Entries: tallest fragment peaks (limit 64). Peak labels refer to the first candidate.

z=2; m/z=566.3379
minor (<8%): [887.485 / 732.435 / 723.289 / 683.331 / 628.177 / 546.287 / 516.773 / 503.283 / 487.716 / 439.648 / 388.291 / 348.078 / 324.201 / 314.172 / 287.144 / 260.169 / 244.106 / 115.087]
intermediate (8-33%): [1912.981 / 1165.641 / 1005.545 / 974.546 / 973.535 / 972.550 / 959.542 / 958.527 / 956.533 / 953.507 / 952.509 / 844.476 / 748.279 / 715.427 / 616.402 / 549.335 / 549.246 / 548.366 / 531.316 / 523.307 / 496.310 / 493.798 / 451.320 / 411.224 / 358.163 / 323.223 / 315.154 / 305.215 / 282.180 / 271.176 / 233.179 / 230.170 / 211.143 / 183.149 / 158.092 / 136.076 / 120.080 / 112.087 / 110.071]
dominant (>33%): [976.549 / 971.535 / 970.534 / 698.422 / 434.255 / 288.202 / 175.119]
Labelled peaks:
y1 +R 175.12
y2 +I 288.20
y6 698.42
b1 +[TMTpro]-E 434.26
b2 +P 531.32
b4 +LA 715.43
b5 +E 844.48
y1-NH3 158.09
y2-NH3 271.18
a3 616.40
internal PLA 282.18
internal LAE 314.17
internal PLAE 411.22
Imm-R-NH3 112.09
cleaved tag 305.22
Putative peptide: [TMTpro]-EPLAEIR, 0.90
Elemental formula: C44[13C]7H87N11[15N]2O15
Monoisotopic mass: 1130.6620 Da
Error: -0.7 ppm
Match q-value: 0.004
Residues whose order the peaks leave open: L3-A4

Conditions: The sample derives from Homo sapiens. Recorded for this sample: run type: fraction series; material: spinal cord tissue; extract: high-pH reversed-phase peptide fraction; fraction: 54. Protease for the digest: trypsin. How were the spectra acquired? On Orbitrap Astral, using HCD.